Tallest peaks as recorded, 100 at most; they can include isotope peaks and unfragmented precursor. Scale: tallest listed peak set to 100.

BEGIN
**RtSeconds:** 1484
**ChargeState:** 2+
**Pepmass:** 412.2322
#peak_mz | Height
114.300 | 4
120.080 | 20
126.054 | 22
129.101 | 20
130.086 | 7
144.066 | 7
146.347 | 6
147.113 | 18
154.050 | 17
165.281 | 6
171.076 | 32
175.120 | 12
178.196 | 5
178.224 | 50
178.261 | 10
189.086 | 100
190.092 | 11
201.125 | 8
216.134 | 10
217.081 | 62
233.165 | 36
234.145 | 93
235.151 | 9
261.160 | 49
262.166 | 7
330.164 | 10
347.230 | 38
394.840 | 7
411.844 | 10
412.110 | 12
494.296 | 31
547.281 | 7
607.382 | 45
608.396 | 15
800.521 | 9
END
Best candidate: SELFISK, confident, 99%
Chemical formula: C38H62N8O12
Theoretical neutral mass: 822.4487 Da
Intensity explained: 71%
Cleavages seen: 5 of 6
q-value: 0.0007
From protein: Large ribosomal subunit protein uL22c (rpl22, M9PRS9)
Residues: 74-80
Annotation: 120.080 imm F; 129.101 y1-18; 130.086 y1-17; 147.113 y1; 189.086 a2; 190.092 a2 isotope; 201.125 IS internal; 216.134 y2-18; 217.081 b2; 233.165 LF-28 internal; 234.145 y2; 235.151 y2 isotope; 261.160 LF internal; 262.166 LF internal isotope; 330.164 b3; 347.230 y3; 494.296 y4; 607.382 y5

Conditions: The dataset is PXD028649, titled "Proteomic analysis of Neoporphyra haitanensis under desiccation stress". Sample from Pyropia haitanensis. Sample details: material: thalli; treatment: desiccation to 5% relative water content. The digest was prepared with trypsin. MS/MS on Orbitrap Fusion Lumos, fragmentation by HCD.